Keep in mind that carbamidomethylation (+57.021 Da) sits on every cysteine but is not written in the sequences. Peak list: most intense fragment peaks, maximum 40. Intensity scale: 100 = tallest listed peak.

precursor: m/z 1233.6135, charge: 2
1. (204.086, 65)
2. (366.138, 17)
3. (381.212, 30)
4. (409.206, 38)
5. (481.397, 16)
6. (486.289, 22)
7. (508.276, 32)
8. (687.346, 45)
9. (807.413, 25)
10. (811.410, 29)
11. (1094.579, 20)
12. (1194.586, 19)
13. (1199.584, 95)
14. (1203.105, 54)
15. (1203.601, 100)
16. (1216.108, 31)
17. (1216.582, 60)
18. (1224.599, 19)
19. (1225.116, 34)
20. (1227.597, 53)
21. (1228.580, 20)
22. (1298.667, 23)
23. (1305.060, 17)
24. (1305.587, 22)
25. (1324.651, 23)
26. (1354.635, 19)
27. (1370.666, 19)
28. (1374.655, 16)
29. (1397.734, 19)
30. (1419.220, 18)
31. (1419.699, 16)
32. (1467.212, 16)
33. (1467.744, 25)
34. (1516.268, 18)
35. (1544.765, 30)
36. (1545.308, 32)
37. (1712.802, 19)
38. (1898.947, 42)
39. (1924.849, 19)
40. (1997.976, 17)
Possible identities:
#1 Q[+0.9840]PTVVGEEWVDDHSRETVILR [0.35]
Neutral mass: 2465.212 Da
Fragment ions:
m/z 409.206: b4-H2O
m/z 508.276: b5-H2O
m/z 1224.599: prec-H2O++
m/z 1225.116: prec-NH3++

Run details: Taxonomy: Homo sapiens. Sample details: material: saliva. Cleavage enzyme: trypsin. The mass spectrometer used was Q Exactive, with HCD as the fragmentation method.